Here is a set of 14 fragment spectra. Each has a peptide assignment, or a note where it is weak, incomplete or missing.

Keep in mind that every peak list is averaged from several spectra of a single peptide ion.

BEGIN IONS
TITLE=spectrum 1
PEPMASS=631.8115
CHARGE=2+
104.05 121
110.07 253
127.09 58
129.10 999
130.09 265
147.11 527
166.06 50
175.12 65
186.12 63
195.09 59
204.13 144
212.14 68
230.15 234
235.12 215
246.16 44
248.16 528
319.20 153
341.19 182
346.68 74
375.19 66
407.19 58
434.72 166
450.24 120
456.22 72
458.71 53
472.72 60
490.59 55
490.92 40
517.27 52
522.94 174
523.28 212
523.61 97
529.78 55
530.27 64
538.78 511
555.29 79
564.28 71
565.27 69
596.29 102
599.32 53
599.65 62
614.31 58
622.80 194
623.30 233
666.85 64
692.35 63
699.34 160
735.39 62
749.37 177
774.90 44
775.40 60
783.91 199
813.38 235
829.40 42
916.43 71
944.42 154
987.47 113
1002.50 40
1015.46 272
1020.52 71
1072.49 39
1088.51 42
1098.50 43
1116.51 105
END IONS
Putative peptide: AN(deam)QRLDNMATK
P(correct): 0.85
Close rivals: ANQ(deam)RLDNMATK [0.15]
Too few site-determining ions to place the modification firmly.
Taxon: Escherichia coli
Assignments (first sequence): [(104.05, "imm M"), (129.10, "y1-H2O"), (130.09, "y1-NH3"), (147.11, "y1"), (230.15, "y2-H2O"), (248.16, "y2"), (319.20, "y3"), (407.19, "b7²⁺"), (450.24, "y4"), (472.72, "b8²⁺"), (529.78, "y9-H2O²⁺"), (530.27, "y9-H2O²⁺ 13C"), (538.78, "y9²⁺"), (564.28, "y5"), (596.29, "y10²⁺"), (622.80, "p-H2O²⁺"), (623.30, "p-NH3²⁺"), (699.34, "b6"), (813.38, "b7"), (916.43, "a8"), (944.42, "b8"), (987.47, "a9"), (1015.46, "b9"), (1088.51, "a10"), (1098.50, "b10-H2O"), (1116.51, "b10")]

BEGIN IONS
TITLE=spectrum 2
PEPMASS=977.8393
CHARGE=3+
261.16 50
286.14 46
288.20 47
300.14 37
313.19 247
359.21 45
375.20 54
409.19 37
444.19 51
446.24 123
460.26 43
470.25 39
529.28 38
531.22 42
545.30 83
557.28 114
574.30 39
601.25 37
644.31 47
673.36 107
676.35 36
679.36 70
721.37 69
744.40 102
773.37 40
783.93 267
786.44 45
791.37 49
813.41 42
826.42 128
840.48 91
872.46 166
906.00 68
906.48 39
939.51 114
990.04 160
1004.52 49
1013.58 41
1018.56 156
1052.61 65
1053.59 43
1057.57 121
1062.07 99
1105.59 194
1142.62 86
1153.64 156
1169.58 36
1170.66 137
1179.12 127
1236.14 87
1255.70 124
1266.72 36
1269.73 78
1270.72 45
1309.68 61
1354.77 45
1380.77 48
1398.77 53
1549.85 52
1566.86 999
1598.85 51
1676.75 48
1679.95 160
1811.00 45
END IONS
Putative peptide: AQIFNFSSGPAMLPAEVLK(cm)QAQQELR
P(correct): 0.90
Close rivals: none in contention
Taxon: Escherichia coli
Assignments: [(288.20, "y2"), (300.14, "int. PAM"), (313.19, "b3"), (375.20, "int. IFN"), (409.19, "int. FNF"), (460.26, "b4"), (545.30, "y4"), (557.28, "b5-NH3"), (574.30, "b5"), (673.36, "y5"), (721.37, "b6"), (744.40, "y6"), (791.37, "b7-NH3"), (872.46, "y7"), (906.48, "y15²⁺"), (1153.64, "y9-H2O"), (1270.72, "y10"), (1549.85, "y13-H2O")]

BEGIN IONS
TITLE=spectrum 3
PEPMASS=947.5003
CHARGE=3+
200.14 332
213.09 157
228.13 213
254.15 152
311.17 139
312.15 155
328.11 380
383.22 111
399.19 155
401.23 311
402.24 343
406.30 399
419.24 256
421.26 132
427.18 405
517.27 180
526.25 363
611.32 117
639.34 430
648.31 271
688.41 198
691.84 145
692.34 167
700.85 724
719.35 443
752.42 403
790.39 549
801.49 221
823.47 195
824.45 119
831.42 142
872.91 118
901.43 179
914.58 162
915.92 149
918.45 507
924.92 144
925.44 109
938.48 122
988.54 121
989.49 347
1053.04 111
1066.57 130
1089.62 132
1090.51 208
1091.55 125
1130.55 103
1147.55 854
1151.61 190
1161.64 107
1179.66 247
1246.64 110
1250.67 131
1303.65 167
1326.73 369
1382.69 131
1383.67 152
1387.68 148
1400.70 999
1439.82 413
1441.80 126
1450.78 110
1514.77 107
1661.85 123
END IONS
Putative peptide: DPDVVLLADKLF(deam)LPGVGTAQAAMDQVR
P(correct): 0.99
Close rivals: none in contention
Taxon: Escherichia coli
Assignments: [(200.14, "int. QV-CO"), (213.09, "b2"), (228.13, "int. QV"), (254.15, "int. PGV"), (311.17, "int. PGVG"), (312.15, "int. PDV"), (328.11, "b3"), (399.19, "a4"), (402.24, "y3"), (427.18, "b4"), (517.27, "y4"), (526.25, "b5"), (639.34, "b6"), (648.31, "y5"), (691.84, "y14-H2O²⁺"), (692.34, "y14-NH3²⁺"), (700.85, "y14²⁺"), (719.35, "y6"), (752.42, "b7"), (790.39, "y7"), (823.47, "b8"), (831.42, "y16²⁺"), (901.43, "y8-NH3"), (918.45, "y8"), (938.48, "b9"), (989.49, "y9"), (1066.57, "b10"), (1147.55, "y11"), (1161.64, "b11-H2O"), (1179.66, "b11"), (1303.65, "y13"), (1382.69, "y14-H2O"), (1383.67, "y14-NH3"), (1400.70, "y14"), (1661.85, "y16")]

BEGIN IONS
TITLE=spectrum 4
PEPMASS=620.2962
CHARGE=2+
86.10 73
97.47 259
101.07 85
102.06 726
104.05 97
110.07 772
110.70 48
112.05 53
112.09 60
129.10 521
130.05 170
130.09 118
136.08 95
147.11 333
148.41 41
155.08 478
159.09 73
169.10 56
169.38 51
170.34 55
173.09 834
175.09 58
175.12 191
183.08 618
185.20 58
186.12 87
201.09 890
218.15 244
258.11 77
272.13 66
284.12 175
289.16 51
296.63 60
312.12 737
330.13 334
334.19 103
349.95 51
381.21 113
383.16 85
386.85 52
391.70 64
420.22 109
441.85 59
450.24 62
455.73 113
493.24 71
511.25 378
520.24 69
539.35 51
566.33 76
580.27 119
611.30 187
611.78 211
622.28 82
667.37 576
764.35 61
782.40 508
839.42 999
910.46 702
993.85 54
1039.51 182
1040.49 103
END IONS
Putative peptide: EAEAGNTK(cm)YAK
P(correct): 0.99
Close rivals: none in contention
Taxon: Escherichia coli
Assignments: [(102.06, "a1"), (129.10, "y1-H2O"), (130.09, "y1-NH3"), (136.08, "imm Y"), (147.11, "y1"), (173.09, "a2"), (183.08, "b2-H2O"), (201.09, "b2"), (218.15, "y2"), (258.11, "int. EAG"), (312.12, "b3-H2O"), (330.13, "b3"), (381.21, "y3"), (383.16, "b4-H2O"), (391.70, "y6²⁺"), (420.22, "y7²⁺"), (455.73, "y8²⁺"), (511.25, "y9-H2O²⁺"), (611.78, "p-NH3²⁺"), (782.40, "y6"), (839.42, "y7"), (910.46, "y8"), (1039.51, "y9"), (1040.49, "y9 13C")]

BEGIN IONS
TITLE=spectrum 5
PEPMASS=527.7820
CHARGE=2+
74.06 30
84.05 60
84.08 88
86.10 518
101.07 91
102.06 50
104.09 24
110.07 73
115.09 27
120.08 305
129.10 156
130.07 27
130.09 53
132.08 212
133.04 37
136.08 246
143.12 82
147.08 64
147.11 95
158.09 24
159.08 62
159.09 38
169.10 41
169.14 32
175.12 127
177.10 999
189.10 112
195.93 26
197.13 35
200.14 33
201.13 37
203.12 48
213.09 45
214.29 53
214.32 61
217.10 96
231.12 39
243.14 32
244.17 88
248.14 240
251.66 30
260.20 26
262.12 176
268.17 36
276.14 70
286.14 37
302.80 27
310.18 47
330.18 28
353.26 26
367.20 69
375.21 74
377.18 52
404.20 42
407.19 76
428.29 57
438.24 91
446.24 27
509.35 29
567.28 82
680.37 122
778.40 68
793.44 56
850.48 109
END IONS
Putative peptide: (cam)-FGLLEAGYK
P(correct): 0.99
Close rivals: none in contention
Taxon: Escherichia coli
Assignments: [(84.05, "imm E-H2O"), (84.08, "imm K-NH3"), (86.10, "imm L/I"), (102.06, "imm E"), (120.08, "imm F"), (129.10, "y1-H2O"), (130.09, "y1-NH3"), (136.08, "imm Y"), (147.11, "y1"), (177.10, "a1"), (243.14, "int. LE"), (262.12, "b2"), (310.18, "y2"), (367.20, "y3"), (375.21, "b3"), (438.24, "y4"), (567.28, "y5"), (680.37, "y6"), (793.44, "y7"), (850.48, "y8")]

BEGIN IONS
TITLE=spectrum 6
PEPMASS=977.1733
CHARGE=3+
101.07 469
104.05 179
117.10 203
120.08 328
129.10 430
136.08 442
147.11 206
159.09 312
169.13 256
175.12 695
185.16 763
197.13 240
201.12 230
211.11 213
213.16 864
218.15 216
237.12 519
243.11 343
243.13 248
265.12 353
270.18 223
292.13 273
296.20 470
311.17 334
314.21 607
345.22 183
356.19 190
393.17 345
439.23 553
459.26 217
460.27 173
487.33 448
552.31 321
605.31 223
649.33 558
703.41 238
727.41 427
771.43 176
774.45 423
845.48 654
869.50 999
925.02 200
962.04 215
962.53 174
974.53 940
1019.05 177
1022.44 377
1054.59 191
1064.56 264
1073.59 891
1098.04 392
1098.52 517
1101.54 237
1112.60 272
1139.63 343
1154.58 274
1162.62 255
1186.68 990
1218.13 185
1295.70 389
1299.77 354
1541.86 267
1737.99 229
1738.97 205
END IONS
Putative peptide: LGREGYTK(pam)VQNASYQVAAYLADEIAK
P(correct): 0.60
Close rivals: another sequence or form [0.40]
Assignments: [(101.07, "imm Q"), (129.10, "y1-H2O"), (136.08, "imm Y"), (147.11, "y1"), (201.12, "y2-NH3"), (218.15, "y2"), (314.21, "y3-NH3"), (439.23, "b4-NH3"), (460.27, "y4"), (1064.56, "y10")]

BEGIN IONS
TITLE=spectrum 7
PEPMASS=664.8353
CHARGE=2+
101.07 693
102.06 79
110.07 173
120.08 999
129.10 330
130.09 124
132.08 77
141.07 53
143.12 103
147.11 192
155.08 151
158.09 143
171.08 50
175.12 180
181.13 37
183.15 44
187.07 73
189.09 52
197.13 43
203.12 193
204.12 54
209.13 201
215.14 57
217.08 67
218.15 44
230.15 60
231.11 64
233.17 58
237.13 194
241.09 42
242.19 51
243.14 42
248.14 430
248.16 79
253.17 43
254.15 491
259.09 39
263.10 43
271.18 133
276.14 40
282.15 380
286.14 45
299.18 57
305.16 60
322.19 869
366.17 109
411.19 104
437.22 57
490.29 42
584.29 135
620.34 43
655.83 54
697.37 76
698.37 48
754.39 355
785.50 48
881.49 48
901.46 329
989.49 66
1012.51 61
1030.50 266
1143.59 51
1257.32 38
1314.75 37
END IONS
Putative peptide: (cam)-QLEFGLFDFR
P(correct): 0.99
Close rivals: none in contention
Taxon: Escherichia coli
Assignments: [(101.07, "imm Q"), (102.06, "imm E"), (120.08, "imm F"), (158.09, "a1"), (175.12, "y1"), (215.14, "int. LE-CO"), (243.14, "int. LE"), (263.10, "int. FD"), (271.18, "a2"), (282.15, "b2-NH3"), (299.18, "b2"), (305.16, "y2-NH3"), (322.19, "y2"), (411.19, "b3-NH3"), (437.22, "y3"), (584.29, "y4"), (655.83, "p-H2O²⁺"), (697.37, "y5"), (698.37, "y5 13C"), (754.39, "y6"), (901.46, "y7"), (989.49, "b8-H2O"), (1030.50, "y8"), (1143.59, "y9")]

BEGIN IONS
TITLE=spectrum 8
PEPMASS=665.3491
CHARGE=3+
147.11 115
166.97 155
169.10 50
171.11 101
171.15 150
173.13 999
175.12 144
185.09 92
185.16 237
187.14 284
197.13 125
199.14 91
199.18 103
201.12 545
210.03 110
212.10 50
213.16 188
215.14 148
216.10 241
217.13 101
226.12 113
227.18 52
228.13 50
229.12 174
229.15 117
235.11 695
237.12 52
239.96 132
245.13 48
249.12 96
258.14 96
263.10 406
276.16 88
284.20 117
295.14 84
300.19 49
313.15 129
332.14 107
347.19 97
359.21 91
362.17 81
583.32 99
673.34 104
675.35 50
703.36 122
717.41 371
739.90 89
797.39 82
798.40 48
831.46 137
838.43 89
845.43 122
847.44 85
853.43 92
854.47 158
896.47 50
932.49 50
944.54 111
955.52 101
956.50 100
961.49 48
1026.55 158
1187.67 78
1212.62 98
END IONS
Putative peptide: SLVDTYQ(deam)EILKNELAEK
P(correct): 0.99
Close rivals: none in contention
Assignments: [(147.11, "y1"), (173.13, "a2"), (201.12, "b2"), (258.14, "y2-H2O"), (276.16, "y2"), (300.19, "b3"), (347.19, "y3"), (703.36, "y6"), (739.90, "y12²⁺"), (831.46, "y7"), (944.54, "y8")]

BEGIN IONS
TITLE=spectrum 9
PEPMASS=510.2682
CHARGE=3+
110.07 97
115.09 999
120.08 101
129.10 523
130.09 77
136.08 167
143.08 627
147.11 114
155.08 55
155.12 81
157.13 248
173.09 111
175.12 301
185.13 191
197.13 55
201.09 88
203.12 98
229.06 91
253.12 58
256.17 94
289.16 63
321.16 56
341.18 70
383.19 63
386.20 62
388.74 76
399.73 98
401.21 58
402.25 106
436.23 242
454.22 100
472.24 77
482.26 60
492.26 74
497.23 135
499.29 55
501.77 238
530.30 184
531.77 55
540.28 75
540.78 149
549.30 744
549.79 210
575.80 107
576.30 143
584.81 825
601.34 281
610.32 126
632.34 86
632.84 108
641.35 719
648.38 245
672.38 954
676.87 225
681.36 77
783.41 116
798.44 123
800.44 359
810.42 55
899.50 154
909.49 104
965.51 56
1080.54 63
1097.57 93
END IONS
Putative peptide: (cm)-AALANMVQAAQNLR
P(correct): 0.99
Close rivals: none in contention
Taxon: Escherichia coli
Assignments: [(173.09, "a2"), (175.12, "y1"), (201.09, "b2"), (256.17, "int. ALA"), (402.25, "y3"), (530.30, "y4"), (601.34, "y5"), (672.38, "y6"), (783.41, "y7-NH3"), (800.44, "y7"), (899.50, "y8")]

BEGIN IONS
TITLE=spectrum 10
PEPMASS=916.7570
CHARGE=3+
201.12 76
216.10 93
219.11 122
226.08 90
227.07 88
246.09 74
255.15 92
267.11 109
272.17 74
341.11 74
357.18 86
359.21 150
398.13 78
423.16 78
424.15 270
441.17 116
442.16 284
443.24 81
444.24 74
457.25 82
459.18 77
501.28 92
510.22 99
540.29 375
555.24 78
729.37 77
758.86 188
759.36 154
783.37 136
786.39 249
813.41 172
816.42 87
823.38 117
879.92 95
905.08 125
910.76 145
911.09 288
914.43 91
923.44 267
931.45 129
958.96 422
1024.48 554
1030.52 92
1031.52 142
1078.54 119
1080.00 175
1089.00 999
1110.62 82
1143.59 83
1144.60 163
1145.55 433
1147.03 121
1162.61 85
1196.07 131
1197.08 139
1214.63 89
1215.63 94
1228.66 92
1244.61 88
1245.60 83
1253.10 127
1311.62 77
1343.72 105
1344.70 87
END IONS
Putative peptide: QDNTIEMASLESCIREDLNENAPR
P(correct): 0.99
Close rivals: none in contention
Taxon: Escherichia coli
Assignments: [(201.12, "int. SL"), (216.10, "a2"), (226.08, "b2-H2O"), (227.07, "b2-NH3"), (255.15, "y2-NH3"), (272.17, "y2"), (341.11, "b3-NH3"), (357.18, "int. LNE"), (441.17, "b4-H2O"), (442.16, "b4-NH3"), (457.25, "y4"), (459.18, "b4"), (555.24, "b5-NH3"), (758.86, "y13²⁺"), (759.36, "y13²⁺ 13C"), (813.41, "y7"), (823.38, "y14²⁺"), (879.92, "y15²⁺"), (910.76, "p-H2O³⁺"), (911.09, "p-NH3³⁺"), (914.43, "y16-H2O²⁺"), (923.44, "y16²⁺"), (958.96, "y17²⁺"), (1024.48, "y18²⁺"), (1080.00, "y19-H2O²⁺"), (1089.00, "y19²⁺"), (1145.55, "y20²⁺"), (1196.07, "y21²⁺"), (1253.10, "y22²⁺")]

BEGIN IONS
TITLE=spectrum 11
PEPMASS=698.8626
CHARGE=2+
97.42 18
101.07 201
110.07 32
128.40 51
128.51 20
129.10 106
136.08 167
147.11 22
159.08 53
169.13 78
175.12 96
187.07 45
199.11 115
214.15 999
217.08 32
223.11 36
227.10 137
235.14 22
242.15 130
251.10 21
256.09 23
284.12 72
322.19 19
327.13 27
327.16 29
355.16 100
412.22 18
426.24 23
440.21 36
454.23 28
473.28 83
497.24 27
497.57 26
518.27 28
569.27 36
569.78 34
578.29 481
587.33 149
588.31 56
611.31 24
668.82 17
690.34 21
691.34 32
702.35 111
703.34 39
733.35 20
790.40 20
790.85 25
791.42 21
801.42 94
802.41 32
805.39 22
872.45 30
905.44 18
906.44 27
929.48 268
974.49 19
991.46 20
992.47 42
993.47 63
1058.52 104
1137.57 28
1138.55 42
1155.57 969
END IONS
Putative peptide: (cam)-AIPEGAVDNGQLR
P(correct): 0.99
Close rivals: none in contention
Taxon: Escherichia coli
Assignments: [(101.07, "a1"), (159.08, "int. EG-CO"), (175.12, "y1"), (187.07, "int. EG"), (199.11, "int. PE-CO"), (214.15, "a2"), (227.10, "int. PE"), (242.15, "b2"), (284.12, "int. PEG"), (355.16, "int. PEGA"), (454.23, "int. PEGAV"), (473.28, "y4"), (569.78, "y11-NH3²⁺"), (578.29, "y11²⁺"), (587.33, "y5"), (690.34, "p-NH3²⁺"), (702.35, "y6"), (801.42, "y7"), (802.41, "y7 13C"), (872.45, "y8"), (906.44, "b9-H2O"), (929.48, "y9"), (1058.52, "y10"), (1137.57, "y11-H2O"), (1138.55, "y11-NH3"), (1155.57, "y11")]

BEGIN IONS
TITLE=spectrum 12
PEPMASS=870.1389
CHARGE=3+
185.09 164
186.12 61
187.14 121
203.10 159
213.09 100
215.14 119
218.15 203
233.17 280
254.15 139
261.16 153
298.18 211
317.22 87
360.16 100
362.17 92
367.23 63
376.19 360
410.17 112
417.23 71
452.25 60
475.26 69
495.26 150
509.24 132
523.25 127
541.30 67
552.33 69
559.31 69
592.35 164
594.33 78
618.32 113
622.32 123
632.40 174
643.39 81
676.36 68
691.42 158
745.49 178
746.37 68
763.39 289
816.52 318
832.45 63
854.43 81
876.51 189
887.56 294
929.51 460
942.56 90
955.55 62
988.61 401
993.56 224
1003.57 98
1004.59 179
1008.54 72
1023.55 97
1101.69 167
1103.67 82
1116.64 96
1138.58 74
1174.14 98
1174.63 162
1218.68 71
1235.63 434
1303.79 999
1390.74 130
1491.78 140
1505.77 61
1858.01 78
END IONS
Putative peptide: IFDFVKPGVITGDDVQK(cm)VFQVAK
P(correct): 0.90
Close rivals: none in contention
Taxon: Escherichia coli
Assignments: [(218.15, "y2"), (233.17, "a2"), (254.15, "int. PGV"), (261.16, "b2"), (317.22, "y3"), (362.17, "int. DFV"), (367.23, "int. PGVI"), (376.19, "b3"), (410.17, "int. FDF"), (495.26, "a4"), (509.24, "int. FDFV"), (523.25, "b4"), (592.35, "y5"), (594.33, "a5"), (622.32, "b5"), (691.42, "y6"), (832.45, "y22³⁺"), (1003.57, "b9"), (1116.64, "b10"), (1174.63, "y21²⁺")]

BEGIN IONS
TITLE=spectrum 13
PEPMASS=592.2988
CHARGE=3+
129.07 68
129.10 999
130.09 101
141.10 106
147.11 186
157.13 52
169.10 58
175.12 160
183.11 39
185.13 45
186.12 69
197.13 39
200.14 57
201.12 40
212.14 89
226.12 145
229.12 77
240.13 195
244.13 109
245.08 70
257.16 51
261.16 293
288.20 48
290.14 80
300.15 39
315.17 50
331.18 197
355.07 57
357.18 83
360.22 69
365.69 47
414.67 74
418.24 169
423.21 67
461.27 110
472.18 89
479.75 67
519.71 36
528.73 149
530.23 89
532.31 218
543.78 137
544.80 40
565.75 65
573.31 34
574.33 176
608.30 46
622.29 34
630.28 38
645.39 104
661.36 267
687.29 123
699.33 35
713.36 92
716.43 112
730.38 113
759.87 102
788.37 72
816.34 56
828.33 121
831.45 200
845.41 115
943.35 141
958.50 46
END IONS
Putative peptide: (cam)-AKDEADEKDAIATVNK
P(correct): 0.40
Close rivals: AKDE(cam)ADEKDAIATVNK [0.25]; AKDEAD(cam)EKDAIATVNK [0.20]; AK(cam)DEADEKDAIATVNK [0.05]
Too few site-determining ions to place the modification firmly.
Taxon: Escherichia coli
Assignments (first sequence): [(129.07, "b1"), (129.10, "y1-H2O"), (130.09, "y1-NH3"), (147.11, "y1"), (240.13, "b2-NH3"), (244.13, "y2-NH3"), (257.16, "b2"), (261.16, "y2"), (300.15, "int. DAI"), (315.17, "int. KDA"), (360.22, "y3"), (461.27, "y4"), (530.23, "b9²⁺"), (532.31, "y5"), (544.80, "y10²⁺"), (565.75, "b10²⁺"), (622.29, "b11²⁺"), (645.39, "y6"), (687.29, "b6"), (699.33, "b13-H2O²⁺"), (716.43, "y7"), (759.87, "y14²⁺"), (816.34, "b7"), (831.45, "y8")]

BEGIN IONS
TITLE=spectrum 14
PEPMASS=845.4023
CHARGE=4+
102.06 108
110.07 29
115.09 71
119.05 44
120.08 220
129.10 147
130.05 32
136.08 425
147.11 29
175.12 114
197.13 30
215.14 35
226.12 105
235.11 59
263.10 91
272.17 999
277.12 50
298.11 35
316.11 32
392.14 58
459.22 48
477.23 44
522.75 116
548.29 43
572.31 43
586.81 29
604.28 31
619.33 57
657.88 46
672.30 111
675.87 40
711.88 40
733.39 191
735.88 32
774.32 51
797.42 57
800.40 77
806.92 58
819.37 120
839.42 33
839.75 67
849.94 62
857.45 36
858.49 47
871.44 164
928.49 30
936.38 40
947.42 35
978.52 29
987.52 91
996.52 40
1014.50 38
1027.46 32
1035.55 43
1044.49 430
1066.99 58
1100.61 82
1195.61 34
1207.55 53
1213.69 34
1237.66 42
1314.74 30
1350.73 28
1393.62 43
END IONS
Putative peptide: VKPIRDEDGLAIDF(no2)EIEGEYPQFGNNDPR
P(correct): 0.90
Close rivals: none in contention
Taxon: Escherichia coli
Assignments: [(102.06, "imm E"), (120.08, "imm F"), (136.08, "imm Y"), (175.12, "y1"), (226.12, "int. PQ"), (272.17, "y2"), (298.11, "int. EGE-H2O"), (316.11, "int. EGE"), (522.75, "y9²⁺"), (604.28, "y10²⁺"), (672.30, "y6"), (711.88, "b13²⁺"), (819.37, "y7"), (1027.46, "y9-NH3"), (1044.49, "y9"), (1207.55, "y10"), (1393.62, "y12")]

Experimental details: Sample organism: Escherichia coli. Dissociation method: HCD.